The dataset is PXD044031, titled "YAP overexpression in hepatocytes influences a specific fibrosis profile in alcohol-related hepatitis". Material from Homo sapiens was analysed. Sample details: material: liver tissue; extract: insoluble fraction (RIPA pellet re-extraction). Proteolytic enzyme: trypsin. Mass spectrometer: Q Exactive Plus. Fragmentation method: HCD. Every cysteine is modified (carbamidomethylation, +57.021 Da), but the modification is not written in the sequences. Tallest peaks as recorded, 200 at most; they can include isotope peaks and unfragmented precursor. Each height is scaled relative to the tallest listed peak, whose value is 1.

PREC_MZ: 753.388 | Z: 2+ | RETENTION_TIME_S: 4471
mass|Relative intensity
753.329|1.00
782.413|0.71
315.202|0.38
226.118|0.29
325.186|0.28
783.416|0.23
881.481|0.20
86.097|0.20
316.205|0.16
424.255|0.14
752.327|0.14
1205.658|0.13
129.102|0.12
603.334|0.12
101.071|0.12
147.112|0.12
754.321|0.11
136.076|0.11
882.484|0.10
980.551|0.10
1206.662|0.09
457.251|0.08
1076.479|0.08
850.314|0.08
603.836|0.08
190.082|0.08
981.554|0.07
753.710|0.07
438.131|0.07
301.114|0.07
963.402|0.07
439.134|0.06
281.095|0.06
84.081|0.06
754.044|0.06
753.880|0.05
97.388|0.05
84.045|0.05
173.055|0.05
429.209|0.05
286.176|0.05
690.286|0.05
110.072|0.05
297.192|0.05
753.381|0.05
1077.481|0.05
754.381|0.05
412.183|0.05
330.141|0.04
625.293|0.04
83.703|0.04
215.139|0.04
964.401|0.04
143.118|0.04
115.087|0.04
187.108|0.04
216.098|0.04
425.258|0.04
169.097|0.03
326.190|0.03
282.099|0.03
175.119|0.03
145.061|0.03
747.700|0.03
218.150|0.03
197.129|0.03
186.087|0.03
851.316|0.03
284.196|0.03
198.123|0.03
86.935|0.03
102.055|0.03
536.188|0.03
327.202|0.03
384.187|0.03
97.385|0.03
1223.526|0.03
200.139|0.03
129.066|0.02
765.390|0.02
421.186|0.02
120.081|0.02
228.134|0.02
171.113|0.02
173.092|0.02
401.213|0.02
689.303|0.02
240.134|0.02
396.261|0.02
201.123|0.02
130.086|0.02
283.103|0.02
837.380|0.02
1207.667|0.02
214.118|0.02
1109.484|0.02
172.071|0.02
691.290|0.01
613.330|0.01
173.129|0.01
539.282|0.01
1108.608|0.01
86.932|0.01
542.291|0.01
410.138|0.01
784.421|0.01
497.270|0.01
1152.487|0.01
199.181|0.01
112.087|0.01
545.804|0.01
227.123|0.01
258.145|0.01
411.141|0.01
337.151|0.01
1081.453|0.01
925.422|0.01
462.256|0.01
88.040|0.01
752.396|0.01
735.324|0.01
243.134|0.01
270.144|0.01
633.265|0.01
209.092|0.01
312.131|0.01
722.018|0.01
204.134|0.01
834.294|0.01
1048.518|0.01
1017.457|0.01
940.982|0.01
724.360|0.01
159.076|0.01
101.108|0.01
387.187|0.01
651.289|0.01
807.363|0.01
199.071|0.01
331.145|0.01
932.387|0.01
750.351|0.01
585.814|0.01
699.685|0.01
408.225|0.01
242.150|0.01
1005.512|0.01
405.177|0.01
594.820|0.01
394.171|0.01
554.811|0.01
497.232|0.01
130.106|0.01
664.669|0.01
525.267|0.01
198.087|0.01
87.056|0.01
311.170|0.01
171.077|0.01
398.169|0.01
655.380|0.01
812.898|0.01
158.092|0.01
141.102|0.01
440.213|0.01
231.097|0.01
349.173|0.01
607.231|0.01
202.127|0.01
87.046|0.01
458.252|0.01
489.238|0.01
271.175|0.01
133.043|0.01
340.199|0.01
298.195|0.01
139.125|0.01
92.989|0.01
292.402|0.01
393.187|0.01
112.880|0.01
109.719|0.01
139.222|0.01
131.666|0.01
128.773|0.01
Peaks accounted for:
* 84.045 = immonium E-H2O
* 88.040 = a1
* 101.071 = immonium Q
* 102.055 = immonium E
* 112.087 = immonium R-NH3
* 145.061 = a2
* 158.092 = y1-NH3
* 173.055 = b2
* 175.119 = y1
* 301.114 = b3
* 325.186 = int. PQV
* 326.190 = int. PQV M+1
* 327.202 = int. QVV
* 398.169 = b4
* 412.183 = int. EGPQ
* 424.255 = int. PQVV
* 425.258 = int. PQVV M+1
* 457.251 = y4
* 458.252 = y4 M+1
* 545.804 = y10-H2O²⁺
* 554.811 = y10²⁺
* 594.820 = y11-NH3²⁺
* 603.334 = y11²⁺
* 603.836 = y11²⁺ M+1
* 625.293 = b6
* 724.360 = b7
* 765.390 = y7-NH3
* 782.413 = y7
* 783.416 = y7 M+1
* 784.421 = y7 M+2
* 881.481 = y8
* 882.484 = y8 M+1
* 980.551 = y9
* 981.554 = y9 M+1
* 1108.608 = y10
* 1205.658 = y11
* 1206.662 = y11 M+1
* 1207.667 = y11 M+2
Possible peptides:
- DGQPQVVPVEGPQR (prob. 99%)
PTMs: none | Elemental formula: C64H104N20O22 | Bonds covered: 8 of 13 | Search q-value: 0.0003 | Species: Homo sapiens